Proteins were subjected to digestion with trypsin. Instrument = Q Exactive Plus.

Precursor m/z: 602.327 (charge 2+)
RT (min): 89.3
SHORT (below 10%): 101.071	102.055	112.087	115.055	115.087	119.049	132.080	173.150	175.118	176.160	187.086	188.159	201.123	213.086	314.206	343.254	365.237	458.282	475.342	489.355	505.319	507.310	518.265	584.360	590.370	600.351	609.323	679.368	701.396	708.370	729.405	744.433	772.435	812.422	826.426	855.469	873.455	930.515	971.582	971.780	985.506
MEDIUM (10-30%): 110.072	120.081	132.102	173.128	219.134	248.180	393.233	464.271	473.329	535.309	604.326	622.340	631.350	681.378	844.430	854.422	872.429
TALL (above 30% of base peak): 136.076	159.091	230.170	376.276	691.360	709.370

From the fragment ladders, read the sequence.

From precursor m/z 602.327 and charge 2+, the neutral mass comes to 1202.639 Da.

b ions read from the N-terminal end; the starting point is a proton (1.007):
b1 393.233: +392.226 = Y with the terminal +229.16
b2 464.271: +71.038 = A
b3 535.309: +71.038 = A
b4 622.340: +87.031 = S
b5 709.370: +87.030 = S
b6 872.429: +163.059 = Y
b7 985.506: +113.077 = L/I
From the last b ion to the whole peptide (MH+ - H2O): 200.13 = a mass that would fit L/I + S, or T + V

These singly charged ions give only part of the sequence: (tmt)-YAASSYL<200.13>. Any L could be I.

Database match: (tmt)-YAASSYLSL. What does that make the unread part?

Gap 200.13 -> SL (200.116)
Total: 1202.639 Da calculated, 1202.639 Da from the precursor.

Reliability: almost certain
Ions assigned: 132.102 -> y1, 219.134 -> y2, 393.233 -> b1, 464.271 -> b2, 535.309 -> b3, 622.340 -> b4, 709.370 -> b5, 872.429 -> b6, 985.506 -> b7, 201.123 -> y2-H2O, 314.206 -> y3-H2O, 604.326 -> b4-H2O, 691.360 -> b5-H2O, 854.422 -> b6-H2O, 365.237 -> a1, 507.310 -> a3, 681.378 -> a5, 136.076 -> immonium Y, 230.170 -> cleaved tag